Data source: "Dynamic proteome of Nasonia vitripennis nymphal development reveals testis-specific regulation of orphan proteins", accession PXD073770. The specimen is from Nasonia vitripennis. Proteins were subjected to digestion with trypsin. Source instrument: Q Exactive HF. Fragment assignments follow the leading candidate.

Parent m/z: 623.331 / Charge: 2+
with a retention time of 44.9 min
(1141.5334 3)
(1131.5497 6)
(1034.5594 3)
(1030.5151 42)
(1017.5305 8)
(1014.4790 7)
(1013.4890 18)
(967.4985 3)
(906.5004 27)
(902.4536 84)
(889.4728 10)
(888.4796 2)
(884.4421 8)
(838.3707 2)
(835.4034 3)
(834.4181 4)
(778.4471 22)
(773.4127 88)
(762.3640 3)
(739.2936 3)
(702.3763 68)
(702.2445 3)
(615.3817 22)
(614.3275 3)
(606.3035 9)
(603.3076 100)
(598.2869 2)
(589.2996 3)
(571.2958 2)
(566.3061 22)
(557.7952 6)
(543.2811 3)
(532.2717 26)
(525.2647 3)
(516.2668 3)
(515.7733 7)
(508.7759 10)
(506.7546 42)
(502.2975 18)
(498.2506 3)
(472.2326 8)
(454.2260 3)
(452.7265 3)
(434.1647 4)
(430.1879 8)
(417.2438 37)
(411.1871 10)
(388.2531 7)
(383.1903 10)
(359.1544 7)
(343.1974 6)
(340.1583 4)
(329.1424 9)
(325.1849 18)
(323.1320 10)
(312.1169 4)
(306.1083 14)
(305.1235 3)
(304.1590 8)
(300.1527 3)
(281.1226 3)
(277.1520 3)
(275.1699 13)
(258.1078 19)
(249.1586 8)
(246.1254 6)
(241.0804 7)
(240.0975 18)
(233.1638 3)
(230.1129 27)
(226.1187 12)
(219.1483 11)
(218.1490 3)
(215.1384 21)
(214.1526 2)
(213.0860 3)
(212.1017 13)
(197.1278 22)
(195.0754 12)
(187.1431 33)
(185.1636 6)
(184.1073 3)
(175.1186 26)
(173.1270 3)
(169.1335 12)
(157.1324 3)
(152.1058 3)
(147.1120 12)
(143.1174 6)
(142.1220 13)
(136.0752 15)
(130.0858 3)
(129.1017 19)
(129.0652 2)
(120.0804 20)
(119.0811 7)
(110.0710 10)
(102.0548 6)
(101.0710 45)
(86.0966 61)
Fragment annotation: 147.1120 -> y1 | 218.1490 -> y2 | 275.1699 -> y3 | 388.2531 -> y4 | 502.2975 -> y5 | 615.3817 -> y6 | 778.4471 -> y7 | 906.5004 -> y8 | 1034.5594 -> y9 | 566.3061 -> y10 2+ | 212.1017 -> b2 | 340.1583 -> b3 | 129.1017 -> y1-H2O | 130.0858 -> y1-NH3 | 889.4728 -> y8-NH3 | 1017.5305 -> y9-NH3 | 557.7952 -> y10-NH3 2+ | 195.0754 -> b2-NH3 | 323.1320 -> b3-NH3 | 184.1073 -> a2 | 614.3275 -> parent-H2O 2+ | 86.0966 -> imm. L/I | 101.0710 -> imm. Q | 136.0752 -> imm. Y
Peptide candidates:
- NPQQYINLGAK	high
Molecular formula: C55H88N16O17
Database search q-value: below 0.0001
Taxon: Nasonia vitripennis
Measured neutral mass: 1244.647 Da
Residues whose order the peaks leave open: none
Probable co-eluting peptide: LTQEAVADLER/2 at m/z 622.83, with 175.1186 -> y1 | 215.1384 -> b2 | 304.1590 -> y2 | 343.1974 -> b3 | 417.2438 -> y3 | 532.2717 -> y4 | 603.3076 -> y5 | 702.3763 -> y6 | 773.4127 -> y7 | 902.4536 -> y8 | 1030.5151 -> y9